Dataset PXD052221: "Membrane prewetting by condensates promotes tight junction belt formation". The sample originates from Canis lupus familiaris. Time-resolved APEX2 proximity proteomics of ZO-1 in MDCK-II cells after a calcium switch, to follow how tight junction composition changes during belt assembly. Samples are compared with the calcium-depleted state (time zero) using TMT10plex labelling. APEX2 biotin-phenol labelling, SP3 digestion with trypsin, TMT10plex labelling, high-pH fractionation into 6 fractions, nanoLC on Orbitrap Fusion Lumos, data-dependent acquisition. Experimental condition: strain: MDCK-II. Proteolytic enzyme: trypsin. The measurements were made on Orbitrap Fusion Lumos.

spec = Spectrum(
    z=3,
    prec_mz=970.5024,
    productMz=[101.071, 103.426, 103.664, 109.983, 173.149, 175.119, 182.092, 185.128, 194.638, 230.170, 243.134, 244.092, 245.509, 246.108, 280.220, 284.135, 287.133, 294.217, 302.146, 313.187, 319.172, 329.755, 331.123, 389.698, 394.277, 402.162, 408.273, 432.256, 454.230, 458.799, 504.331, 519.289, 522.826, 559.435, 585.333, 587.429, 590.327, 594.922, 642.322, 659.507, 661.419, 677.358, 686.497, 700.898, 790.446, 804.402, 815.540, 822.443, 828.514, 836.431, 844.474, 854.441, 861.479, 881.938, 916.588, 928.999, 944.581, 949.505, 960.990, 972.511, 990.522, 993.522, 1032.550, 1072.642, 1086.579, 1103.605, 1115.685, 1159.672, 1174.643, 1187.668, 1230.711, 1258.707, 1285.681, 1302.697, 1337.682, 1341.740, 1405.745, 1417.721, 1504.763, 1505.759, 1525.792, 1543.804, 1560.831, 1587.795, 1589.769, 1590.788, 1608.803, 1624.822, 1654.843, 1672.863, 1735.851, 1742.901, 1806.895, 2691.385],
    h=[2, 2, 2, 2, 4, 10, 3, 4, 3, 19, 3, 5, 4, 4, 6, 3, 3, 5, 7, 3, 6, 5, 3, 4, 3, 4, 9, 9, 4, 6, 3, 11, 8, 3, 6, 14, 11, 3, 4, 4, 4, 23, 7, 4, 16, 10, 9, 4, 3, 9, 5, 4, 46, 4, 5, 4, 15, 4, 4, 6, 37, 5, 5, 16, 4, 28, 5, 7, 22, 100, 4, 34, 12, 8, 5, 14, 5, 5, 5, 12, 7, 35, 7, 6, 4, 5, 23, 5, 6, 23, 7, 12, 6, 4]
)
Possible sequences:
1. [+229.1629]-K[+229.1629]VEEQDAM[+15.9949]SDQALEALSASLGSR - 99%
Formula: C115[13C]8H207N31[15N]2O45S
Precursor mass error: +0.0 ppm
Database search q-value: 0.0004
Protein match: Calpastatin (CAST, A0A8C0N720)
Precursor neutral mass: 2908.485 Da
Order not fixed by the main ion series: G21-S22
What each peak is: 175.119: y1 | 319.172: y3 | 432.256: y4 | 519.289: y5 | 590.327: y6 | 677.358: y7 | 790.446: y8 | 861.479: y9 | 990.522: y10 | 1103.605: y11 | 1174.643: y12 | 1302.697: y13 | 1417.721: y14 | 1504.763: y15 | 587.429: b1 | 294.217: b1++ | 686.497: b2 | 815.540: b3 | 408.273: b3++ | 944.581: b4 | 1072.642: b5 | 1187.668: b6 | 1258.707: b7 | 1405.745: b8 | 804.402: b10++ | 1735.851: b11 | 1806.895: b12 | 302.146: y3-NH3 | 972.511: y10-H2O | 1086.579: y11-NH3 | 1285.681: y13-NH3 | 1587.795: y16-CH4SO | 585.333: b6-H2O++ | 1341.740: b8-CH4SO | 1543.804: b10-CH4SO | 1742.901: b12-CH4SO | 559.435: a1 | 916.588: a4 | 1159.672: a6 | 1230.711: a7 | 185.128: internal-AL | 243.134: internal-LE | 244.092: internal-QD | 246.108: internal-SAS | 313.187: internal-QAL | 331.123: internal-SDQ | 402.162: internal-SDQA | 101.071: imm Q | 230.170: whole tag